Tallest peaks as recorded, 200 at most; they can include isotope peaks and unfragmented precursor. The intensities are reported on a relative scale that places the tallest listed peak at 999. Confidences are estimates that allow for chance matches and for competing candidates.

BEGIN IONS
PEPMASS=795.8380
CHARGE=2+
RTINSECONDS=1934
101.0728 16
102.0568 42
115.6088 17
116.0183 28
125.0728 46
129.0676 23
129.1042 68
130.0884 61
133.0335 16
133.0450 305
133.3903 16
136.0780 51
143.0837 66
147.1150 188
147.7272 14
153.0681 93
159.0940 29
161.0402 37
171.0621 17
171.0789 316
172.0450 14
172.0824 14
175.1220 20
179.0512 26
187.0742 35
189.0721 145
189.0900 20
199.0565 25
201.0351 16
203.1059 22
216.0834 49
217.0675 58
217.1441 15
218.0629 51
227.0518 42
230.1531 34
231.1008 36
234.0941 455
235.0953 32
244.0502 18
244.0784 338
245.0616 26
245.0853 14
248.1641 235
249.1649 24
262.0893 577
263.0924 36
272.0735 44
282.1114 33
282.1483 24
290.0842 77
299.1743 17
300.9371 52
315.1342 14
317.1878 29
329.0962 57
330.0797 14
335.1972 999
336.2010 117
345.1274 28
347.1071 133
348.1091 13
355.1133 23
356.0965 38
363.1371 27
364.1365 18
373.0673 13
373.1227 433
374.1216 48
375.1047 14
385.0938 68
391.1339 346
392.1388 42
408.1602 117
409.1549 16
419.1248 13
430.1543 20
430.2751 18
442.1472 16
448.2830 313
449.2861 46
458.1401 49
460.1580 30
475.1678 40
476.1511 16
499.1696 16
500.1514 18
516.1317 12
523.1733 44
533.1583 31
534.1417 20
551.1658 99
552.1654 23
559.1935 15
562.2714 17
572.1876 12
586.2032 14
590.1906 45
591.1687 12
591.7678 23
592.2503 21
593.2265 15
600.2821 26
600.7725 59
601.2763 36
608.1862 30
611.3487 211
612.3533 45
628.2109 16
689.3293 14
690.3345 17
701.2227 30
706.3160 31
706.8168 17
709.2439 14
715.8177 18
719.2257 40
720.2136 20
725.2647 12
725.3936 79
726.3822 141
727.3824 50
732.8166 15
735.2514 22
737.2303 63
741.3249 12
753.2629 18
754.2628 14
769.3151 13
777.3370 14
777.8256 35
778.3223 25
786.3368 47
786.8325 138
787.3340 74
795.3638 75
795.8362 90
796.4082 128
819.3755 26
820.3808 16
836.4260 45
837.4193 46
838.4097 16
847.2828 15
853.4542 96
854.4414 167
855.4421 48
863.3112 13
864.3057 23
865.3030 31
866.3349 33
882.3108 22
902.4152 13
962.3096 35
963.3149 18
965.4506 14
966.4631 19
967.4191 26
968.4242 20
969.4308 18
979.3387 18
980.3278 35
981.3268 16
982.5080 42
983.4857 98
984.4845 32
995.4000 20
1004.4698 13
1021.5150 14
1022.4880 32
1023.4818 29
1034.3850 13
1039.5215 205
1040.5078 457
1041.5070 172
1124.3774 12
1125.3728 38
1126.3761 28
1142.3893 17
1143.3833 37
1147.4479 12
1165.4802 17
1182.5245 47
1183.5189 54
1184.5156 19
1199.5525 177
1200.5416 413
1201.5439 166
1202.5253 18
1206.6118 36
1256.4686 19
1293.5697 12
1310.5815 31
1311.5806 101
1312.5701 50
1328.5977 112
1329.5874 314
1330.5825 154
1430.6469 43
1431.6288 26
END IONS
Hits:
- C[Carbamidomethyl]TEC[Carbamidomethyl]GEQN[Deamidated]YISTK, probability 0.95
Modifications: carbamidomethylation on C1, carbamidomethylation on C4 and deamidation on N8 | Error: +17.4 ppm | Source protein: Large ribosomal subunit protein bL33 (rpmG, A0A1D2L7K7) | Protein's organism: Brochothrix thermosphacta | Neutral mass: 1589.661 Da | Stretches of unproven order: none
Peak assignments:
* 101.0728 = imm(Q)
* 102.0568 = imm(E)
* 129.1042 = y1-H2O
* 130.0884 = y1-NH3
* 133.0450 = a1
* 136.0780 = imm(Y)
* 147.1150 = y1
* 171.0789 = int(ST-H2O)
* 172.0824 = int(ST-H2O) iso1
* 187.0742 = int(GE)
* 189.0900 = int(ST)
* 203.1059 = int(TE-CO)
* 218.0629 = int(C[Carbamidomethyl]G)
* 230.1531 = y2-H2O
* 231.1008 = int(TE)
* 234.0941 = a2
* 235.0953 = a2 iso1
* 244.0784 = b2-H2O
* 248.1641 = y2
* 249.1649 = y2 iso1
* 262.0893 = b2
* 263.0924 = b2 iso1
* 272.0735 = int(EC[Carbamidomethyl]-H2O)
* 290.0842 = int(EC[Carbamidomethyl])
* 315.1342 = int(GEQ)
* 317.1878 = y3-H2O
* 329.0962 = int(EC[Carbamidomethyl]G-H2O)
* 335.1972 = y3
* 336.2010 = y3 iso1
* 347.1071 = int(EC[Carbamidomethyl]G)
* 348.1091 = int(EC[Carbamidomethyl]G) iso1
* 363.1371 = a3
* 373.1227 = b3-H2O
* 391.1339 = b3
* 392.1388 = b3 iso1
* 430.2751 = y4-H2O
* 448.2830 = y4
* 449.2861 = y4 iso1
* 475.1678 = int(C[Carbamidomethyl]GEQ)
* 476.1511 = int(EC[Carbamidomethyl]GE)
* 523.1733 = a4
* 533.1583 = b4-H2O
* 551.1658 = b4
* 552.1654 = b4 iso1
* 591.7678 = y10-H2O++
* 592.2503 = y10-NH3++
* 600.7725 = y10++
* 601.2763 = y10++ iso1
* 608.1862 = b5
* 611.3487 = y5
* 612.3533 = y5 iso1
* 715.8177 = y12++
* 719.2257 = b6-H2O
* 726.3822 = y6
* 727.3824 = y6 iso1
* 737.2303 = b6
* 786.8325 = precursor-H2O++
* 787.3340 = precursor-H2O++ iso1
* 795.8362 = precursor++
* 836.4260 = y7-H2O
* 837.4193 = y7-NH3
* 847.2828 = b7-H2O
* 854.4414 = y7
* 855.4421 = y7 iso1
* 865.3030 = b7
* 962.3096 = b8-H2O
* 963.3149 = b8-H2O iso1
* 966.4631 = y8-NH3
* 980.3278 = b8
* 981.3268 = b8 iso1
* 983.4857 = y8
* 984.4845 = y8 iso1
* 1022.4880 = y9-H2O
* 1040.5078 = y9
* 1041.5070 = y9 iso1
* 1125.3728 = b9-H2O
* 1126.3761 = b9-H2O iso1
* 1143.3833 = b9
* 1182.5245 = y10-H2O
* 1183.5189 = y10-NH3
* 1184.5156 = y10-NH3 iso1
* 1200.5416 = y10
* 1201.5439 = y10 iso1
* 1256.4686 = b10
* 1311.5806 = y11-H2O
* 1329.5874 = y11
* 1330.5825 = y11 iso1
* 1430.6469 = y12

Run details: Conditions of this sample: material: bacterial cells; medium: meat simulation medium; time: exponential growth phase. Protein digestion was performed with trypsin. Note that the data were acquired on Q Exactive HF-X with HCD fragmentation.